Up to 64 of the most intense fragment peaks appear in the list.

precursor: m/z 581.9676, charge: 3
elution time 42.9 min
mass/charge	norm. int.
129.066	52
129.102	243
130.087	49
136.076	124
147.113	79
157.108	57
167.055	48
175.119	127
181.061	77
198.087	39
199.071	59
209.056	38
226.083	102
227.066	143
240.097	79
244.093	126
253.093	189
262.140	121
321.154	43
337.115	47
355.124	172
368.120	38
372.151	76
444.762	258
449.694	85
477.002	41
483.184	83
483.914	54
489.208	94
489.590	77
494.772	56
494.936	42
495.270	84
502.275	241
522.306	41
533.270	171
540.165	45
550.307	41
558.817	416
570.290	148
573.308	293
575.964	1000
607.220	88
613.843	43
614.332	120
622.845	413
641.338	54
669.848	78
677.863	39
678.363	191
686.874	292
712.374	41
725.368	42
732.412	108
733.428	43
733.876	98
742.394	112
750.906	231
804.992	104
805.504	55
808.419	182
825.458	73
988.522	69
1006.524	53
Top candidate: QDQQQLDRPFNR(me)GK (medium, 80%)
Precursor neutral mass: 1742.881 Da
Fragment matches: 147.113 is y1 +K, 732.412 is y6, 444.762 is y7^2+ +R, 502.275 is y8^2+ +D, 558.817 is y9^2+ +L, 622.845 is y10^2+ +Q, 686.874 is y11^2+ +Q, 750.906 is y12^2+ +Q, 808.419 is y13^2+ +D, 244.093 is b2 +QD, 372.151 is b3 +Q, 129.102 is y1-H2O, 130.087 is y1-NH3, 550.307 is y9-NH3^2+, 613.843 is y10-H2O^2+, 614.332 is y10-NH3^2+, 677.863 is y11-H2O^2+, 678.363 is y11-NH3^2+, 742.394 is y12-NH3^2+, 226.083 is b2-H2O, 227.066 is b2-NH3, 355.124 is b3-NH3, 483.184 is b4-NH3, 575.964 is precursor-H2O^3+

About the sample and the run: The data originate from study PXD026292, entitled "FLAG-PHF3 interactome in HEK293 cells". Origin (species): Homo sapiens. Conditions of this sample: strain: HEK293T; material: cells (anti-FLAG immunoprecipitate); time: 48 h after transfection. Digestion was done with trypsin. Setup: Q Exactive, HCD.